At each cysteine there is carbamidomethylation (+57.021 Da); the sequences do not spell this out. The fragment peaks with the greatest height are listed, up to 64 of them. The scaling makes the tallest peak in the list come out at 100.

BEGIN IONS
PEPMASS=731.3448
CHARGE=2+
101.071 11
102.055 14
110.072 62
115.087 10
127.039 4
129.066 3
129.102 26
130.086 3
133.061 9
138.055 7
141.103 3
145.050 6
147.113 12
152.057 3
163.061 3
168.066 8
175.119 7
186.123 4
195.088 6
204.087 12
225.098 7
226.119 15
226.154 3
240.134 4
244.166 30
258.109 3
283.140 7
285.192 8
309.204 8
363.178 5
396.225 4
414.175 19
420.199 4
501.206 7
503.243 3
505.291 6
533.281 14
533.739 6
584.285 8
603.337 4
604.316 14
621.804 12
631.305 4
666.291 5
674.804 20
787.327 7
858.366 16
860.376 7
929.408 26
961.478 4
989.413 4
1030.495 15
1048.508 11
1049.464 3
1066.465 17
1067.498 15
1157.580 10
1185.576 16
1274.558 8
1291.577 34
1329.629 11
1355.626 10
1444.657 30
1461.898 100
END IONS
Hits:
#1 IGPQHAATNASHGSN (firm, 99%)
Molecular formula: C59H92N22O22 | Theoretical neutral mass: 1460.6757 Da | Precursor error: -0.4 ppm | Cleavages seen: 11 of 14 | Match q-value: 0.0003 | From protein: Ras-related protein Rab-2A (Rab2a, P53994) | Position in protein: 187-201 | Residues whose order the peaks leave open: P3-Q4, T8-A10
Ion assignments:
imm(Q): 101.071
imm(H): 110.072
y1: 133.061
int HG: 195.088
int SH: 225.098
int PQ: 226.119
int GPQ: 283.140
int PQH: 363.178
b4: 396.225
y4: 414.175
int GPQH: 420.199
y5: 501.206
a5: 505.291
b5: 533.281
y11^2: 533.739
b12-H2O^2: 584.285
b6: 604.316
b13^2: 621.804
y14-NH3^2: 666.291
y14^2: 674.804
y8: 787.327
y9: 858.366
y10: 929.408
b10: 961.478
b11-H2O: 1030.495
b11: 1048.508
y11: 1066.465
a12: 1157.580
b12: 1185.576
y13-NH3: 1274.558
y13: 1291.577
b14: 1329.629

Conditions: The biological source of the sample is Mus musculus. Recorded for this sample: strain: NOD; material: pancreatic islets. Digestion was done with trypsin. Mass spectrometer: timsTOF. Processing: isotope clusters collapsed and converted to charge 1; other peaks left as measured.